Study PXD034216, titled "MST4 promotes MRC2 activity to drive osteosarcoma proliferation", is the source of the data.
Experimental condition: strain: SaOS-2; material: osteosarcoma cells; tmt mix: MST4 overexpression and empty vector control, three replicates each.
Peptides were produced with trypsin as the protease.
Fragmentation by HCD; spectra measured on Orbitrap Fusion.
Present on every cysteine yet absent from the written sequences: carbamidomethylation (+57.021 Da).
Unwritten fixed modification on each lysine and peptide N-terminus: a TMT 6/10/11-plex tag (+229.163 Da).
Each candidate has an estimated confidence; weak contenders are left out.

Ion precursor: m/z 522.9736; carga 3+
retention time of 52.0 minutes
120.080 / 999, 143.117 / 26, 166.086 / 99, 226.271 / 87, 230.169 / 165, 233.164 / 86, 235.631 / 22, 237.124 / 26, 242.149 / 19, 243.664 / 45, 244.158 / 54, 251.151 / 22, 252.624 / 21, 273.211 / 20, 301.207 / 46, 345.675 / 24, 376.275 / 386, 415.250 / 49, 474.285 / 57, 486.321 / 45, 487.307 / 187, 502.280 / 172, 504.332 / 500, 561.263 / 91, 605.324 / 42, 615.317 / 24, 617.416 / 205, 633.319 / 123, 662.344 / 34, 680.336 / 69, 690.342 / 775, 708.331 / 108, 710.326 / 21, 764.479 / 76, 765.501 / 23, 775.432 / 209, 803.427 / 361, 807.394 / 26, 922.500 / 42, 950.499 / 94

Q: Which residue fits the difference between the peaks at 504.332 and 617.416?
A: Between the peaks lies a gap of 113.084, matching leucine or isoleucine (L/I), for which the residue mass is 113.084.

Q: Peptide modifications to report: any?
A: Nope.

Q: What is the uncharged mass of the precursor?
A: Subtract 1.00728 from the m/z and multiply the result by 3: 1565.899 Da.

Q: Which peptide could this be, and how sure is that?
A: ANSMGLFLQK
Match confidence: 0.99
Other possibilities: none in contention

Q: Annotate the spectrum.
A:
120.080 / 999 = imm(F), 143.117 / 26 = none, 166.086 / 99 = none, 226.271 / 87 = none, 230.169 / 165 = tag ion, 233.164 / 86 = none, 235.631 / 22 = none, 237.124 / 26 = none, 242.149 / 19 = int. LQ, 243.664 / 45 = none, 244.158 / 54 = y2-NH3^2+, 251.151 / 22 = none, 252.624 / 21 = none, 273.211 / 20 = a1, 301.207 / 46 = b1, 345.675 / 24 = none, 376.275 / 386 = y1, 415.250 / 49 = b2, 474.285 / 57 = a3, 486.321 / 45 = y2-H2O, 487.307 / 187 = y2-NH3, 502.280 / 172 = b3, 504.332 / 500 = y2, 561.263 / 91 = none, 605.324 / 42 = a4, 615.317 / 24 = none, 617.416 / 205 = y3, 633.319 / 123 = b4, 662.344 / 34 = a5, 680.336 / 69 = none, 690.342 / 775 = b5, 708.331 / 108 = none, 710.326 / 21 = none, 764.479 / 76 = y4, 765.501 / 23 = none, 775.432 / 209 = a6, 803.427 / 361 = b6, 807.394 / 26 = none, 922.500 / 42 = a7, 950.499 / 94 = b7

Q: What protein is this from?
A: Squalene synthase (FDFT1, P37268), residues 204 to 213.